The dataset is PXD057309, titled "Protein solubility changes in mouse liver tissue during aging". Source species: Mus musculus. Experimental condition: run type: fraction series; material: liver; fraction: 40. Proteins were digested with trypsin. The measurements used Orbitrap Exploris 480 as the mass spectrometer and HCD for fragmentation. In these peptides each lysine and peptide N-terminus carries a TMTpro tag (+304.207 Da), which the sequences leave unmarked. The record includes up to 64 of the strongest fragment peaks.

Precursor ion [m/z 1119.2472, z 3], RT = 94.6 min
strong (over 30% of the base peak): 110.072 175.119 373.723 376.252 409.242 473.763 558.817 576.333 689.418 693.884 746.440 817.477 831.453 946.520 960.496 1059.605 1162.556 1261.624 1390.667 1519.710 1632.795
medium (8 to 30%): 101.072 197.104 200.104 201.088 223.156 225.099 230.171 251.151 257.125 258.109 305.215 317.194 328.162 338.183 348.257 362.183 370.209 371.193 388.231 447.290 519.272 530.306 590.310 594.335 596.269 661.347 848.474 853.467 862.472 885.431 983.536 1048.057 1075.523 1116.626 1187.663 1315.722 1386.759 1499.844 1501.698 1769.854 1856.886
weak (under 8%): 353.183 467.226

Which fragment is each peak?
175.12 -> y1 +R, 317.19 -> y3 +AA, 388.23 -> y4 +A, 519.27 -> y5 +M, 590.31 -> y6 +A, 661.35 -> y7 +A, 831.45 -> y9 +GI, 960.50 -> y10 +E, 1075.52 -> y11 +D, 1162.56 -> y12 +S, 1261.62 -> y13 +V, 1390.67 -> y14 +E, 1519.71 -> y15 +E, 1632.80 -> y16 +L, 1769.85 -> y17 +H, 885.43 -> y17²⁺, 1856.89 -> y18 +S, 376.25 -> b1 +A, 447.29 -> b2 +A, 576.33 -> b3 +E, 689.42 -> b4 +L, 746.44 -> b5 +G, 817.48 -> b6 +A, 946.52 -> b7 +E, 1059.61 -> b8 +L, 1116.63 -> b9 +G, 1187.66 -> b10 +A, 1315.72 -> b11 +Q, 1386.76 -> b12 +A, 1499.84 -> b13 +I, 862.47 -> b15²⁺ +SH, 983.54 -> b17²⁺ +LE, 1048.06 -> b18²⁺ +E, 1501.70 -> y15-H2O, 853.47 -> b15-H2O²⁺, 348.26 -> a1, 197.10 -> internal-SH-CO, 200.10 -> internal-AQ, 201.09 -> internal-AE, 223.16 -> internal-HL-CO, 225.10 -> internal-SH, 251.15 -> internal-HL, 257.13 -> internal-GAQ, 258.11 -> internal-GAE, 328.16 -> internal-GAQA, 338.18 -> internal-ISH, 370.21 -> internal-LGAQ, 371.19 -> internal-AELG, 467.23 -> internal-SHLE, 101.07 -> immonium Q, 110.07 -> immonium H, 305.22 -> cleaved tag

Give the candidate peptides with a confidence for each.
1) AAELGAELGAQAISHLEEVSDEGIAAMAAAR 99%

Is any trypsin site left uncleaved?
No site was missed.

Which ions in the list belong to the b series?
b1, b2, b3, b4, b5, b6, b7, b8, b9, b10, b11, b12, b13, b15, b17 and b18.

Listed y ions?
y1, y3, y4, y5, y6, y7, y9, y10, y11, y12, y13, y14, y15, y16, y17 and y18.

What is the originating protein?
Probable imidazolonepropionase (Amdhd1, Q9DBA8), residues 269 to 299.